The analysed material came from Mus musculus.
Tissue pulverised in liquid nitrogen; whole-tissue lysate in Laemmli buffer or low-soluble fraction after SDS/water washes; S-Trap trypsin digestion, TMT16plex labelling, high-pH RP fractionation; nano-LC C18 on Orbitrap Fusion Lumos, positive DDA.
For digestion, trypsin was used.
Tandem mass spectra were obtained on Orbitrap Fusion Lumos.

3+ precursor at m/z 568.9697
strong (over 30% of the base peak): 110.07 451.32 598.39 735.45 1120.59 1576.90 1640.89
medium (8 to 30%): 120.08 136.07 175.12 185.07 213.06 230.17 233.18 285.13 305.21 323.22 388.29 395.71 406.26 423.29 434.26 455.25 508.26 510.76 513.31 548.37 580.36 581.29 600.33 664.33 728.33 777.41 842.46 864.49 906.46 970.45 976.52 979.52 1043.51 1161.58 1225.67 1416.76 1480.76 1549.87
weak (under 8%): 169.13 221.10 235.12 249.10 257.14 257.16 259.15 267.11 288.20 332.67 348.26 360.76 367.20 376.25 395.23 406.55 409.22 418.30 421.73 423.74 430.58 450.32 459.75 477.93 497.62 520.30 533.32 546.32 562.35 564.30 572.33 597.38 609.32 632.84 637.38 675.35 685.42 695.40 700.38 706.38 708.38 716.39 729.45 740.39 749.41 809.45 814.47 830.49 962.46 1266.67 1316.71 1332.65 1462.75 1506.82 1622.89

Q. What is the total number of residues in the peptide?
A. Length: 8 residues.

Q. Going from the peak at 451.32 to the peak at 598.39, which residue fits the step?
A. The peaks are 147.07 apart, matching phenylalanine (F) with residue mass 147.07.

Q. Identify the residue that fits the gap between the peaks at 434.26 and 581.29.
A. For a gap of 147.03, the match is methionine (M) with oxidation, with residue mass 147.04.

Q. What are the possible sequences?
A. (tmtpro)-EM(ox)M(ox)LEHFK(tmtpro) [secure, 99%]

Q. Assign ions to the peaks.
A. y1 +K(tmtpro) = 451.32, y2 +F = 598.39, y3 +H = 735.45, y4 +E = 864.49, b1 +(tmtpro)-E = 434.26, b2 +M(ox) = 581.29, b3 +M(ox) = 728.33, b5 +LE = 970.45, y4-H2O++ = 423.74, b3-CH4SO = 664.33, b4-CH4SO = 777.41, b5-CH4SO = 906.46, b6-CH4SO = 1043.51, a1 = 406.26, H immonium = 110.07, F immonium = 120.08, whole tag = 305.21

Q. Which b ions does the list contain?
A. b1, b2, b3 and b5.

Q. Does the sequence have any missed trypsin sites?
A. No.

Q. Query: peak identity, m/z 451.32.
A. The annotation at m/z 451.32 is y1, which stands for the last residue (K), charge 1+.

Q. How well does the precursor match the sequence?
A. Calculated m/z 568.9697 implies an error of 0.0 ppm.